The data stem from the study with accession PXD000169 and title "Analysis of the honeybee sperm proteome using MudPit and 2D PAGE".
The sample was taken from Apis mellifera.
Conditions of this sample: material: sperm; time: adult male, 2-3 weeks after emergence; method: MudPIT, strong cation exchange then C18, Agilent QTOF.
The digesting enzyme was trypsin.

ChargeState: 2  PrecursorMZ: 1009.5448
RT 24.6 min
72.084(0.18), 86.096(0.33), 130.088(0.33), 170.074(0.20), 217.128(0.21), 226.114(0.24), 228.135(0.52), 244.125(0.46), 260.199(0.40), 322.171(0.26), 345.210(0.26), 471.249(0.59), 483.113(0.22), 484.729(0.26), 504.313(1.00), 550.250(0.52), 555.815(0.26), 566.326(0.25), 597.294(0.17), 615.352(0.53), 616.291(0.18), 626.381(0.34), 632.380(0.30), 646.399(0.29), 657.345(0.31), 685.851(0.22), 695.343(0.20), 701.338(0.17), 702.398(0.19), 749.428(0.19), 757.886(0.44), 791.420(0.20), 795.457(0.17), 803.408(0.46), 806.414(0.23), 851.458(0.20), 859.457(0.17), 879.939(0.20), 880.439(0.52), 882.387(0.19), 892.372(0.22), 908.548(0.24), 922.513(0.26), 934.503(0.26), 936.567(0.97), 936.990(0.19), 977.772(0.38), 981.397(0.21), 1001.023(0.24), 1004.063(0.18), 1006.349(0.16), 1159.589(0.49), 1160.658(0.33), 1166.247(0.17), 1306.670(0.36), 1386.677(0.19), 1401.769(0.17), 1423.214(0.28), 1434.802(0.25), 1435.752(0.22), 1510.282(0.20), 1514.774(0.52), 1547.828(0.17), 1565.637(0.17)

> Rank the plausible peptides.
KDNLLQFHNIYQPFLK - confident, 99%

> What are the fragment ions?
504.313 = y4+, 471.249 = b4+, 615.352 = y5-NH3+, 228.135 = internal NL, 1514.774 = b12+, 1159.589 = y9+, 244.125 = b2+, 757.886 = b12++, 260.199 = y2+, 1306.670 = y10+, 130.088 = y1-NH3+, 86.096 = imm(L/I), 632.380 = y5+, 1434.802 = y11+, 566.326 = b5-H2O+, 908.548 = y7+, 1001.023 = p-NH3++, 226.114 = b2-H2O+, 806.414 = b13++, 695.343 = b6-NH3+, 879.939 = b14++, 936.990 = y15-NH3++, 1386.677 = b11+, 859.457 = b7+, 795.457 = y6+, 1547.828 = y12+

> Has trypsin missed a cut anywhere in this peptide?
It contains 1, located after K1.